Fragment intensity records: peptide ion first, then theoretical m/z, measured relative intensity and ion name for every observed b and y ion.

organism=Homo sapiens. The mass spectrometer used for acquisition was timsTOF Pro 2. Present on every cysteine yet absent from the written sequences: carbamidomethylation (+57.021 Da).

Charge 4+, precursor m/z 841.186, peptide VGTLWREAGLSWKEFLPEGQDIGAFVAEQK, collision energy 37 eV
* {258.1448, 23} (b3)
* {275.1714, 31} (y2)
* {361.1976, 19} (y6 2+)
* {371.2289, 25} (b4)
* {404.2140, 32} (y3)
* {475.2511, 63} (y4)
* {481.7689, 44} (y9 2+)
* {557.3082, 41} (b5)
* {574.3195, 33} (y5)
* {585.8170, 36} (b11 2+)
* {631.8224, 9} (y12 2+)
* {678.8566, 41} (b12 2+)
* {721.3879, 46} (y6)
* {744.8701, 51} (y14 2+)
* {792.4250, 66} (y7)
* {801.4121, 43} (y15 2+)
* {807.4254, 29} (b14 2+)
* {842.4519, 9} (b7)
* {849.4465, 100} (y8)
* {880.9596, 46} (b15 2+)
* {913.4890, 36} (b8)
* {937.5016, 87} (b16 2+)
* {962.5306, 22} (y9)
* {970.5105, 28} (b9)
* {986.0280, 26} (b17 2+)
* {1050.5493, 48} (b18 2+)
* {1077.5575, 22} (y10)
* {1079.0601, 36} (b19 2+)
* {1083.5946, 25} (b10)
* {1096.5548, 18} (y19 2+)
* {1143.0894, 9} (b20 2+)
* {1200.6028, 78} (b21 2+)
* {1257.1448, 44} (b22 2+)
* {1262.6376, 23} (y12)
* {1321.1741, 20} (b24 2+)
* {1356.7059, 45} (b12)
* {1394.7083, 27} (b25 2+)

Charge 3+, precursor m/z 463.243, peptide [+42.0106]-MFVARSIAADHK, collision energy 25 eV
* {284.1717, 22} (y2)
* {399.1987, 42} (y3)
* {449.2487, 35} (y8 2+)
* {470.2358, 27} (y4)
* {484.7672, 61} (y9 2+)
* {534.3015, 78} (y10 2+)
* {541.2729, 55} (y5)
* {607.8356, 100} (y11 2+)
* {654.3569, 47} (y6)
* {734.3654, 43} (b6)
* {741.3890, 23} (y7)
* {897.4901, 41} (y8)

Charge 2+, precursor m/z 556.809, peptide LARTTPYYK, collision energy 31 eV
* {310.1761, 15} (y2)
* {473.2395, 4} (y3)
* {543.3250, 19} (b5)
* {570.2922, 8} (y4)
* {640.3777, 17} (b6)
* {671.3399, 9} (y5)
* {772.3876, 11} (y6)
* {803.4410, 100} (b7)
* {928.4887, 12} (y7)
* {966.5043, 31} (b8)
* {999.5258, 21} (y8)

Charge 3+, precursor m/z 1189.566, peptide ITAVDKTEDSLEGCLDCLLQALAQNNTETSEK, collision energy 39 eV
* {286.1761, 36} (b3)
* {363.1874, 50} (y3)
* {385.2445, 65} (b4)
* {464.2351, 59} (y4)
* {500.2715, 24} (b5)
* {561.2571, 53} (y10 2+)
* {593.2777, 47} (y5)
* {628.3665, 23} (b6)
* {694.3254, 46} (y6)
* {717.3470, 36} (y13 2+)
* {808.3683, 32} (y7)
* {830.4310, 42} (y15 2+)
* {858.4567, 35} (b8)
* {910.4464, 41} (y16 2+)
* {922.4113, 62} (y8)
* {954.4217, 61} (b17 2+)
* {967.9598, 35} (y17 2+)
* {973.4836, 40} (b9)
* {1010.9637, 28} (b18 2+)
* {1050.4698, 53} (y9)
* {1060.5157, 24} (b10)
* {1067.5057, 61} (b19 2+)
* {1104.5172, 5} (y19 2+)
* {1121.5070, 52} (y10)
* {1131.5350, 72} (b20 2+)
* {1133.0280, 39} (y20 2+)
* {1167.0536, 26} (b21 2+)
* {1173.5997, 20} (b11)
* {1197.5492, 100} (y21 2+)
* {1223.5956, 44} (b22 2+)
* {1234.5909, 57} (y11)
* {1254.0913, 40} (y22 2+)
* {1259.1143, 40} (b23 2+)
* {1297.6073, 45} (y23 2+)
* {1302.6423, 31} (b12)
* {1305.6281, 32} (y12)
* {1323.1434, 33} (b24 2+)
* {1355.1207, 23} (y24 2+)
* {1380.1649, 57} (b25 2+)
* {1433.6866, 25} (y13)
* {1437.1864, 18} (b26 2+)
* {1519.6945, 35} (b14)
* {1546.7708, 5} (y14)
* {1552.2316, 39} (b28 2+)
* {1602.7554, 41} (b29 2+)
* {1632.7786, 19} (b15)
* {1659.8549, 22} (y15)

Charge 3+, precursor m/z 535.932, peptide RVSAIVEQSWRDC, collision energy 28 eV
* {294.0754, 18} (y2)
* {343.2088, 20} (b3)
* {362.1476, 18} (y5 2+)
* {414.2459, 33} (b4)
* {426.1769, 19} (y6 2+)
* {450.1765, 43} (y3)
* {485.7694, 20} (b9 2+)
* {490.6982, 28} (y7 2+)
* {527.3300, 83} (b5)
* {626.3984, 100} (b6)
* {636.2559, 25} (y4)
* {656.8597, 25} (b11 2+)
* {714.3731, 56} (b12 2+)
* {723.2879, 74} (y5)
* {725.3432, 14} (y12 2+)
* {755.4410, 46} (b7)
* {851.3464, 41} (y6)
* {883.4996, 10} (b8)
* {970.5316, 20} (b9)
* {980.3890, 28} (y7)
* {1079.4575, 18} (y8)

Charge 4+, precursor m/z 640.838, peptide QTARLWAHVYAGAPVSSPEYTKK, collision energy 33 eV
* {275.2078, 32} (y2)
* {376.2554, 14} (y3)
* {383.2107, 71} (y6 2+)
* {426.7267, 51} (y7 2+)
* {470.2427, 59} (y8 2+)
* {482.7592, 58} (b8 2+)
* {532.2934, 61} (b9 2+)
* {539.3188, 31} (y4)
* {568.3033, 59} (y10 2+)
* {570.3358, 18} (b5)
* {613.8251, 39} (b10 2+)
* {649.3436, 44} (b11 2+)
* {668.3614, 22} (y5)
* {677.8544, 63} (b12 2+)
* {713.3729, 100} (b13 2+)
* {749.3828, 18} (y14 2+)
* {756.4152, 48} (b6)
* {761.8993, 35} (b14 2+)
* {765.4141, 67} (y6)
* {798.9171, 41} (y15 2+)
* {811.4335, 53} (b15 2+)
* {827.4523, 44} (b7)
* {852.4462, 32} (y7)
* {854.9495, 29} (b16 2+)
* {898.4656, 25} (b17 2+)
* {939.4782, 31} (y8)
* {964.5112, 31} (b8)
* {1038.5466, 36} (y9)
* {1052.5468, 14} (y19 2+)
* {1063.5796, 37} (b9)
* {1093.0449, 51} (b20 2+)
* {1135.5994, 31} (y10)
* {1226.6429, 17} (b10)

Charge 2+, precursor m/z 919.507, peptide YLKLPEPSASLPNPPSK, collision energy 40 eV
* {405.2496, 99} (b3)
* {428.2504, 82} (y4)
* {518.3337, 61} (b4)
* {615.3865, 36} (b5)
* {639.3461, 56} (y6)
* {744.4291, 49} (b6)
* {839.4622, 39} (y8)
* {910.4993, 63} (y9)
* {928.5139, 56} (b8)
* {997.5313, 7} (y10)
* {1094.5841, 100} (y11)
* {1223.6266, 63} (y12)
* {1320.6794, 30} (y13)

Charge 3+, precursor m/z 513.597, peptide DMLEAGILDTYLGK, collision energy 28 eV
* {317.2183, 100} (y3)
* {360.1588, 100} (b3)
* {480.2816, 97} (y4)
* {489.2014, 67} (b4)
* {581.3293, 94} (y5)
* {617.2599, 66} (b6)
* {696.3563, 100} (y6)
* {730.3440, 84} (b7)
* {809.4404, 62} (y7)
* {922.5244, 94} (y8)

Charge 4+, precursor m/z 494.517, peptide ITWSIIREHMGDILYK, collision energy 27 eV
* {310.1761, 19} (y2)
* {536.3442, 56} (y4)
* {634.3344, 73} (b10 2+)
* {687.8635, 100} (y11 2+)
* {708.3926, 53} (y6)
* {744.4056, 99} (y12 2+)
* {787.9216, 81} (y13 2+)
* {839.4332, 76} (y7)
* {880.9612, 76} (y14 2+)
* {1105.5347, 57} (y9)

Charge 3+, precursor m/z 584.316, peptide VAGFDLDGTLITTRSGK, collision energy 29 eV
* {228.1343, 71} (b3)
* {517.3036, 64} (y10 2+)
* {574.8171, 64} (y11 2+)
* {649.3628, 38} (y6)
* {688.8726, 100} (y13 2+)
* {718.3406, 77} (b7)
* {762.4468, 53} (y7)
* {775.3621, 60} (b8)
* {790.9175, 77} (y15 2+)
* {826.4362, 74} (y16 2+)
* {875.5309, 40} (y8)
* {1033.6000, 10} (y10)
* {1148.6270, 60} (y11)

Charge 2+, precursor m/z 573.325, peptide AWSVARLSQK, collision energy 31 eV
* {258.1237, 11} (b2)
* {275.1714, 2} (y2)
* {345.1557, 7} (b3)
* {362.2034, 8} (y3)
* {444.2242, 1} (b4)
* {475.2875, 5} (y4)
* {515.2612, 2} (b5)
* {631.3886, 6} (y5)
* {671.3624, 4} (b6)
* {702.4257, 27} (y6)
* {784.4464, 10} (b7)
* {801.4941, 19} (y7)
* {871.4785, 11} (b8)
* {888.5261, 100} (y8)
* {999.5370, 10} (b9)
* {1074.6055, 4} (y9)

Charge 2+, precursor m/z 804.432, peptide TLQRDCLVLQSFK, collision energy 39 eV
* {381.2133, 68} (y3)
* {499.2987, 52} (b4)
* {509.2718, 53} (y4)
* {614.3256, 71} (b5)
* {622.3559, 27} (y5)
* {774.3563, 54} (b6)
* {986.5088, 59} (b8)
* {994.5390, 49} (y8)
* {1099.5929, 100} (b9)
* {1227.6514, 7} (b10)
* {1314.6835, 31} (b11)
* {1461.7518, 48} (b12)

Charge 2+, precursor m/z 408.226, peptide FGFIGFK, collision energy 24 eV
* {294.1812, 29} (y2)
* {351.2027, 28} (y3)
* {352.1656, 25} (b3)
* {464.2867, 21} (y4)
* {465.2496, 25} (b4)
* {611.3552, 29} (y5)
* {668.3766, 100} (y6)